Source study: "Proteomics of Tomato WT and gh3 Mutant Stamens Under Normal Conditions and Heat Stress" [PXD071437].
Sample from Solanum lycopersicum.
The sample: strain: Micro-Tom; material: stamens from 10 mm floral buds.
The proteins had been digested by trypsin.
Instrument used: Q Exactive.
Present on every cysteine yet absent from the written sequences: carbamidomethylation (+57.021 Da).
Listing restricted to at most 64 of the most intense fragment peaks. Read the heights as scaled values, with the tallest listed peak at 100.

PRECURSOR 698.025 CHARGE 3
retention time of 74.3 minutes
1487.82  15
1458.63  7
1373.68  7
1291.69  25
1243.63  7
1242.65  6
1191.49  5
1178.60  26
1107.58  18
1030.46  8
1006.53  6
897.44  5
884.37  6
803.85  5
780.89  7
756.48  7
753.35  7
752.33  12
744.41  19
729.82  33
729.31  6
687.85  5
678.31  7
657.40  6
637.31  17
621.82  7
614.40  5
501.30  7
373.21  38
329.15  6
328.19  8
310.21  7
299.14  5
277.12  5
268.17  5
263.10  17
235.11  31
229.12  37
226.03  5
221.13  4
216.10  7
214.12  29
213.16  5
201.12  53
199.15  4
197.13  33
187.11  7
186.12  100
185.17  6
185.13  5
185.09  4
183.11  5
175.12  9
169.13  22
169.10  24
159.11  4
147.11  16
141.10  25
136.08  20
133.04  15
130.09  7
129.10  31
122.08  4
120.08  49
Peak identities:
* 147.11 = y1 +K
* 373.21 = y3 +PE
* 187.11 = y3^2+
* 501.30 = y4 +K
* 614.40 = y5 +L
* 1006.53 = y8 +NYD
* 1107.58 = y9 +T
* 1178.60 = y10 +A
* 1291.69 = y11 +L
* 1487.82 = y13 +PV
* 744.41 = y13^2+
* 214.12 = b2 +NV
* 329.15 = b3 +D
* 129.10 = y1-H2O
* 130.09 = y1-NH3
* 897.44 = b8-NH3
* 186.12 = a2
* 169.13 = int. PV-CO
* 185.13 = int. LA
* 185.17 = int. VL-CO
* 197.13 = int. PV
* 201.12 = int. DL-CO
* 213.16 = int. VL
* 216.10 = int. TN
* 229.12 = int. DL
* 235.11 = int. DF-CO
* 263.10 = int. DF
* 277.12 = int. FE
* 310.21 = int. PVL
* 120.08 = imm F
* 136.08 = imm Y
Best match: NVDFEPVLATNYDLKPEK
Match probability: 99%
Could also be: none
Chemical formula: C95H146N22O31 | Calculated monoisotopic mass: 2091.0524 Da | Backbone bonds with an ion: 11 of 17 | From protein: Myb-like domain-containing protein (LOC101259963, A0A3Q7IN92) | Location: 124-141 | Measured neutral mass: 2091.053 Da | Order not shown by the fragments: N1-V2, F4-E5, P6-V7, N11-D13, P16-E17